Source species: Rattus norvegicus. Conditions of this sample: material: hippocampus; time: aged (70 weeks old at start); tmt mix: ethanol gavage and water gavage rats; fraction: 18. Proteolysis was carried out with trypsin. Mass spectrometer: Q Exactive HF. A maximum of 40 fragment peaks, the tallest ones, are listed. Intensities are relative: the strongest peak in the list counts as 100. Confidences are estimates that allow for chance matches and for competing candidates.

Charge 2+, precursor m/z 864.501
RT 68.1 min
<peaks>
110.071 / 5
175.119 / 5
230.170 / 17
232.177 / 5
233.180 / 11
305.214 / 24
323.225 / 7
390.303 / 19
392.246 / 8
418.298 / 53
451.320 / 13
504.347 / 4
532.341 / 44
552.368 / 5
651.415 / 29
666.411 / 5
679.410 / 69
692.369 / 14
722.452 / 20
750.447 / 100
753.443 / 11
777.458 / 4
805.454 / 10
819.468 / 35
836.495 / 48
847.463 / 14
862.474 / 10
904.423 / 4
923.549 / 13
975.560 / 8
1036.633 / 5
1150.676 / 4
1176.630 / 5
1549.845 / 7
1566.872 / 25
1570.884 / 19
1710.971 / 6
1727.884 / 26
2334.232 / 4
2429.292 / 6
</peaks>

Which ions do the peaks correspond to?
451.320 = y1 | 552.368 = y2 | 666.411 = y3 | 753.443 = y4 | 923.549 = y6 | 1036.633 = y7 | 1150.676 = y8 | 392.246 = b1 | 692.369 = b3 | 805.454 = b4 | 862.474 = b5 | 975.560 = b6 | 1176.630 = b8 | 777.458 = a4 | 305.214 = cleaved tag

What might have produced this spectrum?
1. [+304.2071]-SWNLGLSNTK[+304.2071] (99%)